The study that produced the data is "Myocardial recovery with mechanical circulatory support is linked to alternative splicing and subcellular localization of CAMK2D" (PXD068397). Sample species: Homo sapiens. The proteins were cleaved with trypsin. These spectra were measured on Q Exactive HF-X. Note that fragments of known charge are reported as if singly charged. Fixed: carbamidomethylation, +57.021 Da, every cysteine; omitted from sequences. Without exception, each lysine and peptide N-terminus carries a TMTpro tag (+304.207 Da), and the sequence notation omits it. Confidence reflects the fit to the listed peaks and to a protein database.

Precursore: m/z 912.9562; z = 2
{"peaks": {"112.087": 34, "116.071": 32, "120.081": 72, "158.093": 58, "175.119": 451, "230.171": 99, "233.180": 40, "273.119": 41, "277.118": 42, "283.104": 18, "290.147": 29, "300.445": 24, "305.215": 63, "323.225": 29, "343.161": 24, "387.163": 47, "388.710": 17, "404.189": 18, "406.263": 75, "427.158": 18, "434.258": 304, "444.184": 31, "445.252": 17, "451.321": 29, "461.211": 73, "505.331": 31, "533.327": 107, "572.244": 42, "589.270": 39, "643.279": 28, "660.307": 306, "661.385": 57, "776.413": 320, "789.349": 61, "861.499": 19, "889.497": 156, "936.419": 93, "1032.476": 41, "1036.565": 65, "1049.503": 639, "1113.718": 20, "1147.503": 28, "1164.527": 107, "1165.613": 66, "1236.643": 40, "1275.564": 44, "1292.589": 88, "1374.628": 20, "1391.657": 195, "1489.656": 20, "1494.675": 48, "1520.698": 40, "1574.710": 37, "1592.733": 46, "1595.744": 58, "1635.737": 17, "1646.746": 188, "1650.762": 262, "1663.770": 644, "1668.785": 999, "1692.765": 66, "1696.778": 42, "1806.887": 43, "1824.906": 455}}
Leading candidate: EVQDLFEAQGNDR (very high)
Mods: only the fixed ones; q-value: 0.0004; Protein: Protein unc-45 homolog A (UNC45A, Q9H3U1); Residues: 807-819; Neutral mass: 1823.898 Da; Residues whose order the peaks leave open: none
Peak identities:
- 175.119: y1 +R
- 290.147: y2 +D
- 404.189: y3 +N
- 461.211: y4 +G
- 589.270: y5 +Q
- 660.307: y6 +A
- 789.349: y7 +E
- 936.419: y8 +F
- 1049.503: y9 +L
- 1164.527: y10 +D
- 1292.589: y11 +Q
- 1391.657: y12 +V
- 434.258: b1 +E
- 533.327: b2 +V
- 661.385: b3 +Q
- 776.413: b4 +D
- 889.497: b5 +L
- 1036.565: b6 +F
- 1165.613: b7 +E
- 1236.643: b8 +A
- 158.093: y1-NH3
- 273.119: y2-NH3
- 387.163: y3-NH3
- 444.184: y4-NH3
- 572.244: y5-NH3
- 643.279: y6-NH3
- 1032.476: y9-NH3
- 1147.503: y10-NH3
- 1275.564: y11-NH3
- 1374.628: y12-NH3
- 406.263: a1
- 505.331: a2
- 861.499: a5
- 1824.906: precursor
- 277.118: int. FE
- 343.161: int. VQD
- 112.087: imm. R-NH3
- 120.081: imm. F
- 305.215: intact tag